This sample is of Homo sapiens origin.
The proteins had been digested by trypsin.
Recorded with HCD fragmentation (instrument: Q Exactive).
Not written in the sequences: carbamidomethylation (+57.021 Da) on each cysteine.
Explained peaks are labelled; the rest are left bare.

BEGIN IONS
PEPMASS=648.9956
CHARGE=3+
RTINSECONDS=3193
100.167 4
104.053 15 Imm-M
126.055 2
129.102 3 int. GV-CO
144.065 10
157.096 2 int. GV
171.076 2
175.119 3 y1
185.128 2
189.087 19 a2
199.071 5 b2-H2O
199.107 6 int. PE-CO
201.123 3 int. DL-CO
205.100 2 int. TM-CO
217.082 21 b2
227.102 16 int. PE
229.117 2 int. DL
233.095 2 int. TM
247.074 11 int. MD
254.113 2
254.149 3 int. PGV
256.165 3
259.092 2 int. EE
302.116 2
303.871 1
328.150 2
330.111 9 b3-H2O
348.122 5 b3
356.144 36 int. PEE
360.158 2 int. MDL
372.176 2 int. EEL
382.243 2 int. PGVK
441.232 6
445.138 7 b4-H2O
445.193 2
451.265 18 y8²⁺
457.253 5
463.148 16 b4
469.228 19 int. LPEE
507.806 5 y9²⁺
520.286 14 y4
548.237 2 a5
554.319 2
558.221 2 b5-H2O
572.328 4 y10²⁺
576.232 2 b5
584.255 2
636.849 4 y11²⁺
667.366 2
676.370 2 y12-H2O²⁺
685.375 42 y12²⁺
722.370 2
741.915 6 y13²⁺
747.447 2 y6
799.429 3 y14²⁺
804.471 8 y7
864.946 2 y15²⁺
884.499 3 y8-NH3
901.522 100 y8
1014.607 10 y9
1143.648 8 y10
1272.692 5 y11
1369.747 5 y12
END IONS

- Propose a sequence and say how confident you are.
  DTMDLPEELPGVKPFTR [very high]

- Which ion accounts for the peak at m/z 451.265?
  It is y8²⁺ at m/z 451.265: the last 8 residues (PGVKPFTR), charge 2+.

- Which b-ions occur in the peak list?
  b2, b3, b4 and b5.

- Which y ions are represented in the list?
  y1, y4, y6, y7, y8, y9, y10, y11, y12, y13, y14 and y15.

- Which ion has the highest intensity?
  The signal at m/z 901.522 is annotated y8: the last 8 residues (PGVKPFTR), charge 1+.